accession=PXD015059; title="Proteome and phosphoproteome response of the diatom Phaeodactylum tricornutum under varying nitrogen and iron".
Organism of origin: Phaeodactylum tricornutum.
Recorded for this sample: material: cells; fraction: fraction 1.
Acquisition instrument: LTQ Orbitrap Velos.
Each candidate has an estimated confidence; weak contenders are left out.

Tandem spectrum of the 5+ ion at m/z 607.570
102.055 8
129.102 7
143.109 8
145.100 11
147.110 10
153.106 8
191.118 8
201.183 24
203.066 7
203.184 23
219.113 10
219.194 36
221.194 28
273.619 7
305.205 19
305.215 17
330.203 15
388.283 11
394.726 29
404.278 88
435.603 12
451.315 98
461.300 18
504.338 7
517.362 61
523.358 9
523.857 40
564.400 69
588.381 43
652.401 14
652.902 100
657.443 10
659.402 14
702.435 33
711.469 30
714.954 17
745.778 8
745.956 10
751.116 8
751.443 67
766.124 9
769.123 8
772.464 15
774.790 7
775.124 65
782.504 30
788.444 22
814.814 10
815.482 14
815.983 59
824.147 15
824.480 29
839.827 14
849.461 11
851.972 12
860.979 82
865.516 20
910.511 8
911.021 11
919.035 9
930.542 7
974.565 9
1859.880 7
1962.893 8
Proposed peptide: (+304.21)-VLPK(+304.21)EEVSDDVK(+304.21)AFLK(+304.21)
Estimated probability: 0.99
Molecular formula: C111[13C]28H233N31[15N]4O38; Share of listed intensity explained: 74%
Assigned peaks:
* 102.06 = imm. E
* 191.12 = int. AF-CO
* 203.07 = int. SD
* 219.11 = int. AF
* 305.22 = intact tag
* 404.28 = b1
* 451.32 = y1
* 504.34 = int. K(+304.21)A
* 517.36 = b2
* 523.86 = b4 2+
* 564.40 = y2
* 588.38 = b5 2+
* 652.90 = b6 2+
* 657.44 = y6 2+
* 659.40 = int. PK(+304.21)E
* 702.44 = b7 2+
* 711.47 = y3
* 714.95 = y7 2+
* 745.96 = b8 2+
* 751.44 = b12 3+
* 772.46 = y8 2+
* 775.12 = b13 3+
* 782.50 = y4
* 788.44 = int. PK(+304.21)EE
* 815.98 = y9 2+
* 824.15 = b14 3+
* 824.48 = b14 3+ isotope
* 839.83 = y14 3+
* 851.97 = b10-H2O 2+
* 860.98 = b10 2+
* 865.52 = y10 2+
* 910.51 = b11 2+
* 911.02 = b11 2+ isotope